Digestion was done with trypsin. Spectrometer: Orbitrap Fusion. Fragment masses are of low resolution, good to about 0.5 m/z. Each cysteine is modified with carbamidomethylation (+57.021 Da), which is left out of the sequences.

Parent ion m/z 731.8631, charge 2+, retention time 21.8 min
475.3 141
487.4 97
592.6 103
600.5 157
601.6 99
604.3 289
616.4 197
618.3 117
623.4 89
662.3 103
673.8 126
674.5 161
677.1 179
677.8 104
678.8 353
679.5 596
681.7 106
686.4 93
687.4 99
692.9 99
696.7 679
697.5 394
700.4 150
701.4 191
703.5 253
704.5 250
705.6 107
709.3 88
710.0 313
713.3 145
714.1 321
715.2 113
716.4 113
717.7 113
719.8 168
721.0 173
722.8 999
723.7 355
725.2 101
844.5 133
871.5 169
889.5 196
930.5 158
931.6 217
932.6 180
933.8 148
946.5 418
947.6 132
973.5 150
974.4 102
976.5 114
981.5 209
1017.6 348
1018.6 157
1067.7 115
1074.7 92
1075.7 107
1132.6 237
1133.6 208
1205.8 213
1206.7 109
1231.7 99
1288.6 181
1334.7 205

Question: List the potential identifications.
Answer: {"KEMTEDEIIQAR": "near certain"}

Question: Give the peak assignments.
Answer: 487.4 y4; 600.5 y5; 716.4 b6-H2O; 722.8 parent-H2O²⁺; 844.5 y7; 973.5 y8; 974.4 y8 iso1; 976.5 b8; 1074.7 y9; 1205.8 y10; 1206.7 y10 iso1; 1288.6 b11; 1334.7 y11

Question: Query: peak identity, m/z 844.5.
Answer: The peak at m/z 844.5 is y7: the last 7 residues (DEIIQAR), charge 1+.

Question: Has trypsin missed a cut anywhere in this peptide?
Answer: 1 skipped, after K1.

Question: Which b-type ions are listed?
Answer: b8 and b11.